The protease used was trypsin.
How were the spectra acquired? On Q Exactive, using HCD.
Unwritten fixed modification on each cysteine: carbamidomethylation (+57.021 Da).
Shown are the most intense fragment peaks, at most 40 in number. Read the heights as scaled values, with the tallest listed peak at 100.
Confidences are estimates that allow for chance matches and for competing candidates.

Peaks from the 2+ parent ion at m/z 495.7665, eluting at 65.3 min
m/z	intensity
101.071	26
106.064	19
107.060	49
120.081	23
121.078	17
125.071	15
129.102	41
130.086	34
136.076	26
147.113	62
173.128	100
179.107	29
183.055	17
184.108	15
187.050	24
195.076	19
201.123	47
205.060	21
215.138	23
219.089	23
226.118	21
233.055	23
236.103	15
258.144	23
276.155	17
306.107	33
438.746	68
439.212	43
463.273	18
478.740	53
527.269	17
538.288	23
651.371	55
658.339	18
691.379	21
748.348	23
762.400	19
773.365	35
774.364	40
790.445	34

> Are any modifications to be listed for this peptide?
No reportable modification.

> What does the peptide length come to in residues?
Length: 8 residues.

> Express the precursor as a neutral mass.
The expression (m/z − 1.00728) × 2 evaluates to 989.518 Da.

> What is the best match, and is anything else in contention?
NPQLVYEK, 0.99

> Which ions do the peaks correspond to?
101.071,imm(Q)
129.102,y1-H2O
130.086,y1-NH3
136.076,imm(Y)
147.113,y1
184.108,a2
195.076,b2-NH3
258.144,y2-H2O
276.155,y2
438.746,y7++
538.288,y4
651.371,y5
762.400,y6-NH3